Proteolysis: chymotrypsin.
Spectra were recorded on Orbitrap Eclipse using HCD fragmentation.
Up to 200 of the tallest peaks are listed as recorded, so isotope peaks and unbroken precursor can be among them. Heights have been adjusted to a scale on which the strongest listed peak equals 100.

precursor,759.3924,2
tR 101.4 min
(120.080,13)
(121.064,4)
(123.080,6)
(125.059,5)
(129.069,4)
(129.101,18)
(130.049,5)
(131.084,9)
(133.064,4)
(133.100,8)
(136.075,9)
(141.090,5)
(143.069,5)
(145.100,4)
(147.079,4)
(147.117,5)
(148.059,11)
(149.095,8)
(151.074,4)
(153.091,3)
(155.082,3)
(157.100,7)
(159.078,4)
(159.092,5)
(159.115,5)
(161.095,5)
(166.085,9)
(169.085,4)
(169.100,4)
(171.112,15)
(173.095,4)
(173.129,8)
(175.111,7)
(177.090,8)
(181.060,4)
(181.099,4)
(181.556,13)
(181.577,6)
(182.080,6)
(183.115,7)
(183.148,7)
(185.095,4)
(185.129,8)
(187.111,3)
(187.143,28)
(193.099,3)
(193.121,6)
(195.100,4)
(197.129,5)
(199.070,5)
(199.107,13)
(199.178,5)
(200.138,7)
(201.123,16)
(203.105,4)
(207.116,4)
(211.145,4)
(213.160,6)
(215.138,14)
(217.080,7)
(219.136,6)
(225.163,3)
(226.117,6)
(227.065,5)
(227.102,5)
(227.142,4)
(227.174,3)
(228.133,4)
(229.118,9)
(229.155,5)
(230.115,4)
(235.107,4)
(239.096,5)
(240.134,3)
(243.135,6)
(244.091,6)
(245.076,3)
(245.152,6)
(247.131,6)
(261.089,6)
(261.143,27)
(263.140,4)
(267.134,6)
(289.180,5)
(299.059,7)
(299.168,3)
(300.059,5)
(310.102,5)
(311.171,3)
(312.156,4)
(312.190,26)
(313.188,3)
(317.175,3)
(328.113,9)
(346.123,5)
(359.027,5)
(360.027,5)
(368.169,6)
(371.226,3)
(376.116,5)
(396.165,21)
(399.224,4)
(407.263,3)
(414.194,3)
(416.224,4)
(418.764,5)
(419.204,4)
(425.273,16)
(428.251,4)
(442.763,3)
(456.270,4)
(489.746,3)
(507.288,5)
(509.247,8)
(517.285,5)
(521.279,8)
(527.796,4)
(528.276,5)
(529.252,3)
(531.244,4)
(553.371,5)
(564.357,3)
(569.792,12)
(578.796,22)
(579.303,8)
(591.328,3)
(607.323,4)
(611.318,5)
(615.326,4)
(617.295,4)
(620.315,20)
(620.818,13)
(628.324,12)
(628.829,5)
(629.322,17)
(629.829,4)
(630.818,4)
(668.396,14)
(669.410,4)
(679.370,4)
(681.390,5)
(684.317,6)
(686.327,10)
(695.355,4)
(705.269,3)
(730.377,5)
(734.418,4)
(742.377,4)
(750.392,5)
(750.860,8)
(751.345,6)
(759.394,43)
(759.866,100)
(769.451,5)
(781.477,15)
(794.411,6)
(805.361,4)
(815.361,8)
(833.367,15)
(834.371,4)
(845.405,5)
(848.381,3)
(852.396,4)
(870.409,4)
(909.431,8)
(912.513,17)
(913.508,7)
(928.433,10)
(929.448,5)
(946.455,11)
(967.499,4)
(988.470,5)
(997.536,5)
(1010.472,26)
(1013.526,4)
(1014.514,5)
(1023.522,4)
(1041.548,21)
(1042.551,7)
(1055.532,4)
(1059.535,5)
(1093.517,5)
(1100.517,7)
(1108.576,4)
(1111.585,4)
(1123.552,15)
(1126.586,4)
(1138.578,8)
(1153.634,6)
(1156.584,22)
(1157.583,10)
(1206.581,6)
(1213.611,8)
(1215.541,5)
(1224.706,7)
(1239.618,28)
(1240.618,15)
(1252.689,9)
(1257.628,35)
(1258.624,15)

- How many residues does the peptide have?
  Length: 13 residues.

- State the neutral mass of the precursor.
  It is 1516.770 Da, since (m/z − 1.00728) × 2 gives that value.

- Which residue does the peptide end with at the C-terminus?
  The residue is glutamate (E).

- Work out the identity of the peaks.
  y1 at 148.059, y2 at 261.143, y9 at 1093.517, y10 at 1206.581, b2 at 199.107, b3 at 312.190, b4 at 425.273, b5 at 553.371, b6 at 668.396, b7 at 781.477, b8 at 912.513, b9 at 1041.548, b9²⁺ at 521.279, b10 at 1156.584, b10²⁺ at 578.796, b11 at 1257.628, b11²⁺ at 629.322, y1-H2O at 130.049, y2-H2O at 243.135, b2-H2O at 181.099, b4-H2O at 407.263, b10-H2O at 1138.578, b10-H2O²⁺ at 569.792, b11-H2O at 1239.618, b11-H2O²⁺ at 620.315, a2 at 171.112, p-H2O²⁺ at 750.392, EDT-H2O internal at 328.113, EDT internal at 346.123, MED internal at 376.116, b10²⁺ 13C at 579.303, b11-H2O²⁺ 13C at 620.818, b11²⁺ 13C at 629.829, b8 13C at 913.508, b9 13C at 1042.551, b10 13C at 1157.583, b11-H2O 13C at 1240.618, b11 13C at 1258.624

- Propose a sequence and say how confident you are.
  1. TPIIKDIMEDTIE (confidence 0.99)

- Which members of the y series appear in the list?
  y1, y2, y9 and y10.

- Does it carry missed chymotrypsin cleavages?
  Missed sites: 0.

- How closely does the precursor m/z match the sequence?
  Computed m/z 759.3920, giving +0.5 ppm error.